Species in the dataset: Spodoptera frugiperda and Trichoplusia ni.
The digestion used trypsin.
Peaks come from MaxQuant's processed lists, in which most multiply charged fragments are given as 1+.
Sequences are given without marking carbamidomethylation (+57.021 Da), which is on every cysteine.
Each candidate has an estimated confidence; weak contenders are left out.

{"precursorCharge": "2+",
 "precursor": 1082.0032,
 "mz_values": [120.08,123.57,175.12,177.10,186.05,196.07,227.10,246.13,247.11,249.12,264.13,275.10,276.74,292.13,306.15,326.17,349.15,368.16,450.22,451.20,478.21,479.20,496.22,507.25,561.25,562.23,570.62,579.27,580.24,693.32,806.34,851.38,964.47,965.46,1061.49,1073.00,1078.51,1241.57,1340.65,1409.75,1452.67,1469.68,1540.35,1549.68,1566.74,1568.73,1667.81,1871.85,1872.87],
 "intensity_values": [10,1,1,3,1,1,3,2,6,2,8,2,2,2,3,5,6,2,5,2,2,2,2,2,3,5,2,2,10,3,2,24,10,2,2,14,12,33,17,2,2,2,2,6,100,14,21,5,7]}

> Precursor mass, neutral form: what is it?
Using (m/z − 1.00728) × 2, the mass is 2161.992 Da.

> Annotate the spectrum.
| m/z | ion |
|---|---|
| 175.12 | y(1) +R |
| 507.25 | y(5) |
| 693.32 | y(7) +GE |
| 851.38 | y(9) +GT |
| 964.47 | y(10) +L |
| 1078.51 | y(11) +N |
| 1241.57 | y(12) +Y |
| 1340.65 | y(13) +V |
| 1469.68 | y(14) +E |
| 1566.74 | y(15) +P |
| 1667.81 | y(16) +T |
| 1871.85 | y(18) +GF |
| 292.13 | b(2) +QY |
| 349.15 | b(3) +G |
| 496.22 | b(4) +F |
| 1061.49 | y(11)-NH3 |
| 275.10 | b(2)-NH3 |
| 478.21 | b(4)-H2O |
| 579.27 | b(5)-H2O |
| 580.24 | b(5)-NH3 |
| 806.34 | b(7)-NH3 |
| 1452.67 | b(13)-H2O |
| 264.13 | a(2) |
| 1073.00 | precursor-H2O++ |
| 227.10 | PE internal |
| 249.12 | FT internal |
| 306.15 | GFT internal |
| 326.17 | PEV internal |
| 368.16 | YGF internal |
| 120.08 | immonium F |

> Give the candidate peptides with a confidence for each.
QYGFTPEVYNLGTGEASSSR - 99%